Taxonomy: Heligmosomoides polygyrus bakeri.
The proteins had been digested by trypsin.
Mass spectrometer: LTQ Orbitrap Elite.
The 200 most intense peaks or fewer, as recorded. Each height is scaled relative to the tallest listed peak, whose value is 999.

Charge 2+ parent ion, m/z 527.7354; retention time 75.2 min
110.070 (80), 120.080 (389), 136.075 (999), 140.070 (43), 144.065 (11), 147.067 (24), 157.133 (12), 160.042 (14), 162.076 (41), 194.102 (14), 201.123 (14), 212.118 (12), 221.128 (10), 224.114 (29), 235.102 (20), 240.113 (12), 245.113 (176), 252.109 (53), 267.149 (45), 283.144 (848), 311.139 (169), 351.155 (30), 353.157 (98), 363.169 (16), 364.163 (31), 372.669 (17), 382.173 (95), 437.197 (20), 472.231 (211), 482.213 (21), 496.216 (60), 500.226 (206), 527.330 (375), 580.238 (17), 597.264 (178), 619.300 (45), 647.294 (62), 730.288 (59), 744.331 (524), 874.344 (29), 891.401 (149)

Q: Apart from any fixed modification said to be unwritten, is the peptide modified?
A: The answer is no.

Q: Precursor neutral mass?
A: In daltons, 1053.456, from (m/z − 1.00728) × 2.

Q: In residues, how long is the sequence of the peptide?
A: 8 residues.

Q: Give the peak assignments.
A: 110.070 = immonium H, 120.080 = immonium F, 136.075 = immonium Y, 224.114 = internal NH-CO, 245.113 = y2+, 252.109 = internal NH, 283.144 = a2+, 311.139 = b2+, 353.157 = internal TNH, 363.169 = internal FTN, 364.163 = y3-H2O+, 372.669 = y6++, 382.173 = y3+, 437.197 = y7-H2O++, 496.216 = y4+, 500.226 = internal FTNH, 580.238 = y5-NH3+, 597.264 = y5+, 744.331 = y6+, 891.401 = y7+

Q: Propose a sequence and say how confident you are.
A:
* YFFTNHPE (0.99)

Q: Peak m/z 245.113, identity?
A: Ion: y2+. m/z: 245.113. Corresponds to the last 2 residues (PE), charge 1+.

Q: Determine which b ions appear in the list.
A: b2.